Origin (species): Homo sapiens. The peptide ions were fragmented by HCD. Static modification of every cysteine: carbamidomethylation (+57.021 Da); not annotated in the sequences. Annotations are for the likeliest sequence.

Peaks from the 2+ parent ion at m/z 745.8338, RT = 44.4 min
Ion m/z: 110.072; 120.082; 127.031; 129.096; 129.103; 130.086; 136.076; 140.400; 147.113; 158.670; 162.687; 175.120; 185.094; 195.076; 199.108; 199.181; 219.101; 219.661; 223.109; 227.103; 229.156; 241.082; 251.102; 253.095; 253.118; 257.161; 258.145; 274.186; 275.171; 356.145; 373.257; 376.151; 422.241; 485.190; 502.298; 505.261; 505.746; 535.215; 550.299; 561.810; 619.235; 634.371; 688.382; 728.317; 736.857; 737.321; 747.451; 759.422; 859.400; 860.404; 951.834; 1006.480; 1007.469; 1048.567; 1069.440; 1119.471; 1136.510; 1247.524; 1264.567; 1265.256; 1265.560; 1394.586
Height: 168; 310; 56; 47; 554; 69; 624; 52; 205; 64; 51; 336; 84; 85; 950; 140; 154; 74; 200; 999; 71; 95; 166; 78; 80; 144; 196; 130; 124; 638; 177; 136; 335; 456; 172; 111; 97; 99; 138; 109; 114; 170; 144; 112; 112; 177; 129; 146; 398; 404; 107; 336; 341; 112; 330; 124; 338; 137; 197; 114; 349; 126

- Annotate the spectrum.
  147.113: y1, 275.171: y2, 422.241: y3, 550.299: y4, 859.400: y7, 1006.480: y8, 1264.567: y10, 227.103: b2, 356.145: b3, 485.190: b4, 1069.440: b9, 535.215: b9(2+), 129.103: y1-H2O, 130.086: y1-NH3, 257.161: y2-H2O, 258.145: y2-NH3, 1247.524: y10-NH3, 199.108: a2, 737.321: p-NH3(2+), 110.072: immonium H, 120.082: immonium F, 860.404: y7 13C

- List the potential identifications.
  PEEEFDGHQFQK, 99%

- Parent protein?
  Interferon alpha-4 (IFNA4, P05014), residues 62 to 73; it is shared, with other genes numbering 1.